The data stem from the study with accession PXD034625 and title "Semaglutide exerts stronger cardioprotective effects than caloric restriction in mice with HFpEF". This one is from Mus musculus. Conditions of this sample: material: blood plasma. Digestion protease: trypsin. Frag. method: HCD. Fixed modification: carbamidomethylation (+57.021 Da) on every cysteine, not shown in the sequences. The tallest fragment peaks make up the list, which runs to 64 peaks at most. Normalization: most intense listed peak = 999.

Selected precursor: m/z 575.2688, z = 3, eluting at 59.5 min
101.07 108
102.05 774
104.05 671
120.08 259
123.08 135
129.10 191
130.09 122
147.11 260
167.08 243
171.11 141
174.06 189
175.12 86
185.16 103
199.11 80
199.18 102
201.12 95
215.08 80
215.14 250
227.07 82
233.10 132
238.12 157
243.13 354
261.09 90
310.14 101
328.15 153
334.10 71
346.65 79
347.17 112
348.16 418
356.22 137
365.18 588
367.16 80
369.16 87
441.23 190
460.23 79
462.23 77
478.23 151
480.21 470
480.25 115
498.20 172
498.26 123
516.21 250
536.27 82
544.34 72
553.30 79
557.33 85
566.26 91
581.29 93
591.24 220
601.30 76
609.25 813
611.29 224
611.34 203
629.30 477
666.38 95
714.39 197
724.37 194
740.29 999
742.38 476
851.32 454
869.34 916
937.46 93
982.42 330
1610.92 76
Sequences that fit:
- MGPTELLIEMEDW(diox)K (good)
Chemical formula: C75H118N16O26S2
Monoisotopic mass: 1722.7845 Da
Backbone bonds with an ion: 9 of 13
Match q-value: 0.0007
From protein: Fibrinogen beta chain (Fgb, Q8K0E8)
Position in protein: 325-338
Order taken from the database: M1-E5
Explained peaks:
ion	m/z
imm(E)	102.05
imm(M)	104.05
y1-H2O	129.10
y1-NH3	130.09
y1	147.11
int. PT-CO	171.11
int. PT	199.11
int. EL-CO	215.14
int. EM-CO	233.10
int. EL	243.13
int. EM	261.09
int. PTE-H2O	310.14
int. PTE	328.15
int. DW(diox)	334.10
y2-H2O	347.17
y2-NH3	348.16
int. ELL	356.22
y2	365.18
b4-H2O	369.16
int. PTEL	441.23
y3	480.21
b5-H2O	498.20
b5	516.21
y4-H2O	591.24
a6	601.30
y4	609.25
b6-H2O	611.29
b6	629.30
a7	714.39
b7-H2O	724.37
y5	740.29
b7	742.38
y6-H2O	851.32
y6	869.34
y7	982.42